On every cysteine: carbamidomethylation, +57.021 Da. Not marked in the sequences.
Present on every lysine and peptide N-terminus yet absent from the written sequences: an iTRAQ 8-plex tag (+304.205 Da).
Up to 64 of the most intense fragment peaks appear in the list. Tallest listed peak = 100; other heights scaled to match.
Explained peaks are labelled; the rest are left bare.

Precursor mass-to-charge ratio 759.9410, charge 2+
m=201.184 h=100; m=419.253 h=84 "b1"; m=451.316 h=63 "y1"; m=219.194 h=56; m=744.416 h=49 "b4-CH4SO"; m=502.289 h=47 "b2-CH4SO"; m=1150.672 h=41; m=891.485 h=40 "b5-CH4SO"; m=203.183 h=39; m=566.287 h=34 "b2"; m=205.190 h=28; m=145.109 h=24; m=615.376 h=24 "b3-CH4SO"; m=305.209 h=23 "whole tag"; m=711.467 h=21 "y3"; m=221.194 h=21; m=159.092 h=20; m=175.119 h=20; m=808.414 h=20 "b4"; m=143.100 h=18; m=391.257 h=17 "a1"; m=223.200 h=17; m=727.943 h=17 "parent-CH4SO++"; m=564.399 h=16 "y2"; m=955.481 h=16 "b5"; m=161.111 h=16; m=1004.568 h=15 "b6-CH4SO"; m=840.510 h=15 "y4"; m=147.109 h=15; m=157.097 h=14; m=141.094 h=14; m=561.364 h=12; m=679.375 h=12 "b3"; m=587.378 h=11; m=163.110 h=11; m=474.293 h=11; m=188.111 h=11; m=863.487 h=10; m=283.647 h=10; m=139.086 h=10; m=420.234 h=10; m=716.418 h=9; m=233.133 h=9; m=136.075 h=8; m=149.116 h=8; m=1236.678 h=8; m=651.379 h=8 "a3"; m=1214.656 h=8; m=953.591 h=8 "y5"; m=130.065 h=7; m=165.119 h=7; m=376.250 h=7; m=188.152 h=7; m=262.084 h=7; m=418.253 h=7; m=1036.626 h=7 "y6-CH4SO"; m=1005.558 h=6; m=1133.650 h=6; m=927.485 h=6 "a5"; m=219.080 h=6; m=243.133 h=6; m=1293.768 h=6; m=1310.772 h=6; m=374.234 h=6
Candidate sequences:
* NM[Oxidation]IEFIK 99%
PTMs: oxidation on M2
Molecular formula: C55[13C]14H115N15[15N]2O18S
Precursor error: -4.1 ppm
Intensity explained: 45%
Bonds covered: 6 of 6
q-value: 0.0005
From protein: Metacaspase (PHATRDRAFT_54872, B7G6D0)
Protein positions: 141-147
Organism: Phaeodactylum tricornutum
Order not shown by the fragments: none

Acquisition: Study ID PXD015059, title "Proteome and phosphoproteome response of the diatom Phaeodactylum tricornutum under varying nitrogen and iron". Origin (species): Phaeodactylum tricornutum. Sample conditions: material: cells. The digesting enzyme was trypsin. Acquired on LTQ Orbitrap Velos.